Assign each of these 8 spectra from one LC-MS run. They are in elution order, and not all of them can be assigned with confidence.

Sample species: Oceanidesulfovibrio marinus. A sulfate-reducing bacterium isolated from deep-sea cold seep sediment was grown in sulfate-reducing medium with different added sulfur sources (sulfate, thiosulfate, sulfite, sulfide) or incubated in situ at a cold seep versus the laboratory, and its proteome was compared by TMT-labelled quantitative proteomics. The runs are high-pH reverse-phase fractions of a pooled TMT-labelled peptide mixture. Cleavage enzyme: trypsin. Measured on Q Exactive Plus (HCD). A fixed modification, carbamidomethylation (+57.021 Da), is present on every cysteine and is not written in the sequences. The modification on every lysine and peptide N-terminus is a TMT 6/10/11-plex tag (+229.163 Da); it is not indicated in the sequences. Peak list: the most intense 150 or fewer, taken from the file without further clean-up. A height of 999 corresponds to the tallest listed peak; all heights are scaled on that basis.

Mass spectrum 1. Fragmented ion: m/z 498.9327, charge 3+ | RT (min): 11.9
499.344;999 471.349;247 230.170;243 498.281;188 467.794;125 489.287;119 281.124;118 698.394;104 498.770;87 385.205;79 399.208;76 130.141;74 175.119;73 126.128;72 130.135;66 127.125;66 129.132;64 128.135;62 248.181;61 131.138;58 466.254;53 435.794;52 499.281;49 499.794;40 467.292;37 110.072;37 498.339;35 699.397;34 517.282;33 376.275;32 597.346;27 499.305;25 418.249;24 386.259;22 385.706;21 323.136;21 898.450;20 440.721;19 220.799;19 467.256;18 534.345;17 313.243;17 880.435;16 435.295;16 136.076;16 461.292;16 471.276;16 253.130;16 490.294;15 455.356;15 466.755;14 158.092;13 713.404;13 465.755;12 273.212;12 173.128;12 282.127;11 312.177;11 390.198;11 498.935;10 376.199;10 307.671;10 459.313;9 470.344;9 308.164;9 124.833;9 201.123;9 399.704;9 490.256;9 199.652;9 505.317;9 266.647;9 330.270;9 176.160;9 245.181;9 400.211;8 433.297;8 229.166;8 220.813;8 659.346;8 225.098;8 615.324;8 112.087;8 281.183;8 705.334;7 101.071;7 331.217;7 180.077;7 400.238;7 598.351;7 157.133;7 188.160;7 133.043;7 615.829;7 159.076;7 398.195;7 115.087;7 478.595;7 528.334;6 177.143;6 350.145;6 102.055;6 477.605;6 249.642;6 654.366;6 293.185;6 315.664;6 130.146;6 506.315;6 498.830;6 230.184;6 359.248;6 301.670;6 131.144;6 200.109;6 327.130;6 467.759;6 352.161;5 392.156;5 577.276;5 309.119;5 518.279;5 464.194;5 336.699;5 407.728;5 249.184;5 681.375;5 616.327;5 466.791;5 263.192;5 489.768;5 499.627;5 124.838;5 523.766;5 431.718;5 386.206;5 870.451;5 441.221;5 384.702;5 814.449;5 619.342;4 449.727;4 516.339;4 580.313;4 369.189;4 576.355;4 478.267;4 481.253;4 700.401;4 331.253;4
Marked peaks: no ion series assigned
Top candidate: no reliable match

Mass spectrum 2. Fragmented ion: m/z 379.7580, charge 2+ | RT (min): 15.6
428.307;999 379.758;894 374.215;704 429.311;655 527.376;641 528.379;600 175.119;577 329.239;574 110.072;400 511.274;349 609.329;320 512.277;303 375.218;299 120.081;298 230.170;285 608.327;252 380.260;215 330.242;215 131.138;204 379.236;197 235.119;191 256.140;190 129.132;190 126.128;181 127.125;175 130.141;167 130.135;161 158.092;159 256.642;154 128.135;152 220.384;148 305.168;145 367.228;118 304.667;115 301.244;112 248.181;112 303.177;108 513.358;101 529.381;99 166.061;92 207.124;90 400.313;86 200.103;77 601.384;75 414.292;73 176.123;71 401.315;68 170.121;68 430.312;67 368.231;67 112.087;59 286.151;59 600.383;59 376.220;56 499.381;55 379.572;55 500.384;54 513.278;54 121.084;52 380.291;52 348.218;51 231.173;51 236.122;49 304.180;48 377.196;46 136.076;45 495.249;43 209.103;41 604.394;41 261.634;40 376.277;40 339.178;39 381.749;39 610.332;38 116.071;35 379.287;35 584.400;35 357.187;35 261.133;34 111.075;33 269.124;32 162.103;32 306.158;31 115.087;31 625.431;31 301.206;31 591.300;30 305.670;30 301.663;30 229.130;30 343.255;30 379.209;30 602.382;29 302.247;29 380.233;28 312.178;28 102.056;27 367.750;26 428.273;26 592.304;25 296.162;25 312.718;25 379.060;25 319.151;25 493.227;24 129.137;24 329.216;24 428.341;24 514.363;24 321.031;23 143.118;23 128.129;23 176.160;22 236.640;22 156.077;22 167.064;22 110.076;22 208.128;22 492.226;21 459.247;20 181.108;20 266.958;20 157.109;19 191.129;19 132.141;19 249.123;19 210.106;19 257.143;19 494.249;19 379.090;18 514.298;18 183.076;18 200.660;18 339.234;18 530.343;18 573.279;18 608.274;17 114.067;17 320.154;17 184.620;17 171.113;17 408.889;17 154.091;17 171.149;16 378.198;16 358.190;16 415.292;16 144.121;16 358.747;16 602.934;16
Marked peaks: no ion series assigned
Top candidate: no peptide assigned

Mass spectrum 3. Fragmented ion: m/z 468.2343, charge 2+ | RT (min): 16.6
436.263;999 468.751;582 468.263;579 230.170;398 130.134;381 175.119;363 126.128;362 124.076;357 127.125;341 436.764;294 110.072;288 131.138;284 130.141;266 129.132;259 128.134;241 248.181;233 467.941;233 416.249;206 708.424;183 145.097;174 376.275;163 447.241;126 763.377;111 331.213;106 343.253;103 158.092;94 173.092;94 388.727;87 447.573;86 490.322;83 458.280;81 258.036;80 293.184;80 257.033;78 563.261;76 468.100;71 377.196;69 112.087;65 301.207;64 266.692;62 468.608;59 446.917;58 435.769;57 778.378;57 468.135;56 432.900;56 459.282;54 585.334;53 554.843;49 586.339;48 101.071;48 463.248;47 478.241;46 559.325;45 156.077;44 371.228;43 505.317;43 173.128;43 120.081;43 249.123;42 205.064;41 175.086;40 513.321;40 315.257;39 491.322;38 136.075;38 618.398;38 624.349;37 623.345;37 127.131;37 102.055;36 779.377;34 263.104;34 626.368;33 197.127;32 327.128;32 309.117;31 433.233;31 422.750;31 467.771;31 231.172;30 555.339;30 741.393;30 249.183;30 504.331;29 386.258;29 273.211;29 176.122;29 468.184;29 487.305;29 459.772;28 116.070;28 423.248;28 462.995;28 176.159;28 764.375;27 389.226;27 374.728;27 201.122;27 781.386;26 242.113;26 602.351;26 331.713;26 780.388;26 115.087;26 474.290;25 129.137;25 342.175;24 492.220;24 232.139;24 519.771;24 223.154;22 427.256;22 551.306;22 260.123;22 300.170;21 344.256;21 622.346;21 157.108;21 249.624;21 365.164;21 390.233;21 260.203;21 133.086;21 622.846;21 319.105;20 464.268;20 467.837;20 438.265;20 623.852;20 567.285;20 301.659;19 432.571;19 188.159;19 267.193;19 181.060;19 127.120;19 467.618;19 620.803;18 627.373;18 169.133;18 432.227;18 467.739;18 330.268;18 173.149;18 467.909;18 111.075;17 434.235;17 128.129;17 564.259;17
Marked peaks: no ion series assigned
Top candidate: unassigned

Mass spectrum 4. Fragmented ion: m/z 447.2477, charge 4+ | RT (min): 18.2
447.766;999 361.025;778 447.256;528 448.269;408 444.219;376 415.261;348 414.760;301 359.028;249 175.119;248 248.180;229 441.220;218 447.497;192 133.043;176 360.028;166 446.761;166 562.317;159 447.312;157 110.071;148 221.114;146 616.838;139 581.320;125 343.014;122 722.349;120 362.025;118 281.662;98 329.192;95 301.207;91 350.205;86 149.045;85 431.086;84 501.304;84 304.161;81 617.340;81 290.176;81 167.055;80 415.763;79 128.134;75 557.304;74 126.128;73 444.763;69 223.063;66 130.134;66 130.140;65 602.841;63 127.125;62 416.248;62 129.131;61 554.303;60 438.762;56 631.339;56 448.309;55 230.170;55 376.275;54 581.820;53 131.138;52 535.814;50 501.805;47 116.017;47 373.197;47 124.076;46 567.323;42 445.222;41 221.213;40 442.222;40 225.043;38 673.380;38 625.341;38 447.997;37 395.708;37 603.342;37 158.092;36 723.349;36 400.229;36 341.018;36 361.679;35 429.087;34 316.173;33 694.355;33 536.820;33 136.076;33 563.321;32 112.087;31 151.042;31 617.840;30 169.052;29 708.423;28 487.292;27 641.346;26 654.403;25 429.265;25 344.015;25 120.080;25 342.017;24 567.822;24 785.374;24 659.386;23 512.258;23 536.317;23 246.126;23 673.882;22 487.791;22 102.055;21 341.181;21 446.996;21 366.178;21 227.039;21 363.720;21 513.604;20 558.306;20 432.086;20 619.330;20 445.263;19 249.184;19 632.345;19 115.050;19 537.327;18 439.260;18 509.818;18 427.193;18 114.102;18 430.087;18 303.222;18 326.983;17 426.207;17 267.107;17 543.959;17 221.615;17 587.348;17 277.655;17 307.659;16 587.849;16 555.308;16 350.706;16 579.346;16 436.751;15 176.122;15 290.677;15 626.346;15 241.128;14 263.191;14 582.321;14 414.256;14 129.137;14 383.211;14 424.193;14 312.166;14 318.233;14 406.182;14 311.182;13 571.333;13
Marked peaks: no ion series assigned
Top candidate: unidentified

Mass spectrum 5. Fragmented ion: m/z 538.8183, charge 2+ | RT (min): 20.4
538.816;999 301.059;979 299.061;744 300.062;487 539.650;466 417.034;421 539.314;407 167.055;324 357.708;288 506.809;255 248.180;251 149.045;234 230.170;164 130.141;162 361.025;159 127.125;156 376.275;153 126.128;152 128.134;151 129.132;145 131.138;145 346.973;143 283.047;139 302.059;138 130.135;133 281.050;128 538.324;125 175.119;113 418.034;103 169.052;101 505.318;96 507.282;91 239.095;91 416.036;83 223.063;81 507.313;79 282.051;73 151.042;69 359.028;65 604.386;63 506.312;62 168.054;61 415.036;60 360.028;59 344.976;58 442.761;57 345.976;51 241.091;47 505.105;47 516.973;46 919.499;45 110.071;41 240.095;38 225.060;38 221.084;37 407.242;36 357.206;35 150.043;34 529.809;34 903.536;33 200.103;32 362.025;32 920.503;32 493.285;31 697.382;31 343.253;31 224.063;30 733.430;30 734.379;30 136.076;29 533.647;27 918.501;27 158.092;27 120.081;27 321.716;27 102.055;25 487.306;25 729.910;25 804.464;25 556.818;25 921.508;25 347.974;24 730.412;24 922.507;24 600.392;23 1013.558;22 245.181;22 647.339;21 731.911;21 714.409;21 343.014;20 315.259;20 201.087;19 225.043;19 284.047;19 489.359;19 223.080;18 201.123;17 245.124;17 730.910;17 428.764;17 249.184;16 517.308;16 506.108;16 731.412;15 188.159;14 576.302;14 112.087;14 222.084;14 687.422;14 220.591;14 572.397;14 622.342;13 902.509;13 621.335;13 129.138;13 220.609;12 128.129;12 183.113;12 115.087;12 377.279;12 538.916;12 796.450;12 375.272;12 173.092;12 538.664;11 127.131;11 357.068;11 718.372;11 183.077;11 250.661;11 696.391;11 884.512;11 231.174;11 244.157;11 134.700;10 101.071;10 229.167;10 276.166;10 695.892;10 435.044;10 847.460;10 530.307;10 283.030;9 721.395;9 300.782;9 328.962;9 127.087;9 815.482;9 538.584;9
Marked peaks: [(101.071, "imm(Q)"), (112.087, "imm(R-17)"), (126.128, "tag reporter"), (127.125, "tag reporter"), (127.131, "tag reporter"), (128.129, "tag reporter"), (128.134, "tag reporter"), (129.132, "tag reporter"), (129.138, "tag reporter"), (130.135, "tag reporter"), (130.141, "tag reporter"), (131.138, "tag reporter"), (158.092, "y1-17"), (175.119, "y1"), (230.170, "intact tag"), (231.174, "intact tag iso1"), (245.124, "y2-17"), (315.259, "a1"), (343.253, "b1"), (487.306, "b3"), (529.809, "precursor-18^2+"), (530.307, "precursor-18^2+ iso1"), (538.816, "precursor^2+"), (539.314, "precursor^2+ iso1"), (572.397, "a4"), (600.392, "b4"), (647.339, "y6"), (687.422, "b5"), (734.379, "y7"), (815.482, "b6"), (902.509, "b7")]
Top candidate: LSGLSQSR
Conf.: 80%

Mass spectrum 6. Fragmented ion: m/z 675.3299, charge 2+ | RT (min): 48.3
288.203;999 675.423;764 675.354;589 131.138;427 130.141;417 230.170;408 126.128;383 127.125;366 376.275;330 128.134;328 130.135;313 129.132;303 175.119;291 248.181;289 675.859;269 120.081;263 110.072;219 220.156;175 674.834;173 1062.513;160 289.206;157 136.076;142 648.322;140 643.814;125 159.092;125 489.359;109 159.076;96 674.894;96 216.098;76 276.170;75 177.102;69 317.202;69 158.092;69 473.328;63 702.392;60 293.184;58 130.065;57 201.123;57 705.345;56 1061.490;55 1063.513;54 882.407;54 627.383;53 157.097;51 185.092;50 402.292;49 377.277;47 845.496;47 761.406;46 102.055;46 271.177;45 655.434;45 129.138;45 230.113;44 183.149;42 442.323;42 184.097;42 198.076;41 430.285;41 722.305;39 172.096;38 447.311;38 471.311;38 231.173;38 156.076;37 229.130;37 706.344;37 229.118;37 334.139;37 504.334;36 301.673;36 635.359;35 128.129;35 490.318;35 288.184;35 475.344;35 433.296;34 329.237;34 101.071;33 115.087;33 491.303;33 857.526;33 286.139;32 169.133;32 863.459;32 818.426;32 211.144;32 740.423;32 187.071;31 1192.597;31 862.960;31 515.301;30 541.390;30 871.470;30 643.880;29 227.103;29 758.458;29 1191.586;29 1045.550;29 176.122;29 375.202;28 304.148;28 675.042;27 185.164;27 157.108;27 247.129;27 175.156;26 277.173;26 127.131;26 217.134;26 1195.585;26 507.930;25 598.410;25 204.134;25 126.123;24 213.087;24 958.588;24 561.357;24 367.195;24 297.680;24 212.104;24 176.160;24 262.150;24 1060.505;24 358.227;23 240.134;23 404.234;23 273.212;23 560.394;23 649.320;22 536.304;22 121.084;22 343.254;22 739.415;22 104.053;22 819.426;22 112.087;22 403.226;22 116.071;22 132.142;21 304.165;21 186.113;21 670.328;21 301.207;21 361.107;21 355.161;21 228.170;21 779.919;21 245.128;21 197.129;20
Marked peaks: no ion series assigned
Top candidate: none found

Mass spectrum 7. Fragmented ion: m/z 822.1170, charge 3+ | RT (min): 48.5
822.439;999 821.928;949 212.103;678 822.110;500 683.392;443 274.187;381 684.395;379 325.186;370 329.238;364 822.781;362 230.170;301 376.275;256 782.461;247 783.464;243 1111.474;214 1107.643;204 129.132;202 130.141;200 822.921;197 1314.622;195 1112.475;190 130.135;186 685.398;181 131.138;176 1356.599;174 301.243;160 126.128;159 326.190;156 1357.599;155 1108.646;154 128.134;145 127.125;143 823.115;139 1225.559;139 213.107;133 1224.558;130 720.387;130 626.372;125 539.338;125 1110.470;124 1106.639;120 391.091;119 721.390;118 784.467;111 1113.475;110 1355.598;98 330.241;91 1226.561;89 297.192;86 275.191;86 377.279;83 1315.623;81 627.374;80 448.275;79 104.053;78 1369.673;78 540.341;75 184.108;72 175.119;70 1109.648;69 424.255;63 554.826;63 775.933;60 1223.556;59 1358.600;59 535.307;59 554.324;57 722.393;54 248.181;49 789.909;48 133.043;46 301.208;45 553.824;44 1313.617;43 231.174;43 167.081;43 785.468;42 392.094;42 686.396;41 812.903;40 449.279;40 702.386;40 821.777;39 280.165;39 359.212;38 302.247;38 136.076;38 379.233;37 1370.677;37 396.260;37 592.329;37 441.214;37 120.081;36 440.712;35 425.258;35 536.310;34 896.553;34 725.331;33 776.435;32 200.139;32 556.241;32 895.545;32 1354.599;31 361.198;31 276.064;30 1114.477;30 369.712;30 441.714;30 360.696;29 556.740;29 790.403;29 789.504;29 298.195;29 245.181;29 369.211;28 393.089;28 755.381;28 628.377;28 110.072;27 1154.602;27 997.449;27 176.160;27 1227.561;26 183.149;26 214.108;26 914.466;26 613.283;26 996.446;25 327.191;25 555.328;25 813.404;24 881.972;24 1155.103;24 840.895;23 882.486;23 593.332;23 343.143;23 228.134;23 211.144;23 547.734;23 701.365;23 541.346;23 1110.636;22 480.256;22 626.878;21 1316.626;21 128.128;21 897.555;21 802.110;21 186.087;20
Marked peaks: no ion series assigned
Top candidate: unassigned
Several fragments fit a peptide of similar m/z: AFSGQCDDLMPNIVGSYK, charge 3, m/z 820.75; its peaks: y1 376.275, b2 448.275, b3 535.307, y2 539.338, b4 592.329, y3 626.372, y4 683.392, b5 720.387, y5 782.461, y6 895.545, y8 1106.639, b8 1110.470, b9 1223.556, b10 1354.599

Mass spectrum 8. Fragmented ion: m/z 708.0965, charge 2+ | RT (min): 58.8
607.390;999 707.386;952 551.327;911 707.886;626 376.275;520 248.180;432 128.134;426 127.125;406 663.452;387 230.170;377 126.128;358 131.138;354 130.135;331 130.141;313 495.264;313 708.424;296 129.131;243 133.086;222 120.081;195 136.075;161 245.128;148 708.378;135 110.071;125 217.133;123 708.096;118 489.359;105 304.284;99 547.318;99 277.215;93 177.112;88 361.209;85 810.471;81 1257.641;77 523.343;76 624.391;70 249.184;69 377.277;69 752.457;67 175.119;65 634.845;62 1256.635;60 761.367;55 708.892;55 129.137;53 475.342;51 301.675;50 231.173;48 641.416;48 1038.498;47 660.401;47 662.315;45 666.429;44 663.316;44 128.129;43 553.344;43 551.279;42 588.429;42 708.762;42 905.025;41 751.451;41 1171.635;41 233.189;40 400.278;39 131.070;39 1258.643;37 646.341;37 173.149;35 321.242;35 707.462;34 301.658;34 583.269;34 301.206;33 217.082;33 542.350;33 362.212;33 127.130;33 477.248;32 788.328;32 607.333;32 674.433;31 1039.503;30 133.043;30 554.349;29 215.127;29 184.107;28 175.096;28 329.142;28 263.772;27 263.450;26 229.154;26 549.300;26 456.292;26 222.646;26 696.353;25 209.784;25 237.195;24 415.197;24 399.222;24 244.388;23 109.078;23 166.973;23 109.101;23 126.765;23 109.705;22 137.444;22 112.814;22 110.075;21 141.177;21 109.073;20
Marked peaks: no ion series assigned
Top candidate: unidentified